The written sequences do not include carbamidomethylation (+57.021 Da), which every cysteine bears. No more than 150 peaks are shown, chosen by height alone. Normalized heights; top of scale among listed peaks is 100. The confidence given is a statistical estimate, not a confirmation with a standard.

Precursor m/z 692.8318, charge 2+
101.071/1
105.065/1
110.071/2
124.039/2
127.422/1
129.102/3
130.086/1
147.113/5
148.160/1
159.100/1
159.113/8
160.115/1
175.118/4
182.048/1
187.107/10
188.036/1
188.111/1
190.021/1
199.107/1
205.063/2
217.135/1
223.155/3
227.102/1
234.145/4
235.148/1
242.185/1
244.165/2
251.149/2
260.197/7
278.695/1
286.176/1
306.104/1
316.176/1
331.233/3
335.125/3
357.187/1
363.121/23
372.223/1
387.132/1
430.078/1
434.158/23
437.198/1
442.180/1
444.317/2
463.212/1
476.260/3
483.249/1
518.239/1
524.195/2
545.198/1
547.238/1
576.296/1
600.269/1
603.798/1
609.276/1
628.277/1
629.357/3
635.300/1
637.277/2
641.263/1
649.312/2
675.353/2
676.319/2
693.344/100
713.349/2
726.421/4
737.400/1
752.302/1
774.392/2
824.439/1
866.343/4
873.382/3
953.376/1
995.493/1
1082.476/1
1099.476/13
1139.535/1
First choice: SVVPECHLNDSK, firm, 99%
Mass error: +2.7 ppm | Backbone bonds with an ion: 9 of 11 | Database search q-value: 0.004 | Order taken from the database: P4-E5, N9-D10
Fragment annotation: 110.071 (immonium H) | 129.102 (y1-H2O) | 130.086 (y1-NH3) | 147.113 (y1) | 159.113 (a2) | 160.115 (a2 isotope) | 187.107 (b2) | 188.111 (b2 isotope) | 234.145 (y2) | 235.148 (y2 isotope) | 286.176 (b3) | 357.187 (y6²⁺) | 387.132 (int(PEC)) | 437.198 (y7²⁺) | 463.212 (y4) | 524.195 (int(PECH)) | 576.296 (y5) | 637.277 (int(PECHL)) | 649.312 (y11²⁺) | 713.349 (y6) | 873.382 (y7) | 1099.476 (y9)

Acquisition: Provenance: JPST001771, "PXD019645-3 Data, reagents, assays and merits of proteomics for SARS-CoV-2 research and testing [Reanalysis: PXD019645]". Recorded for this sample: material: cells. The digestion used trypsin. Instrument for these spectra: Orbitrap Fusion Lumos.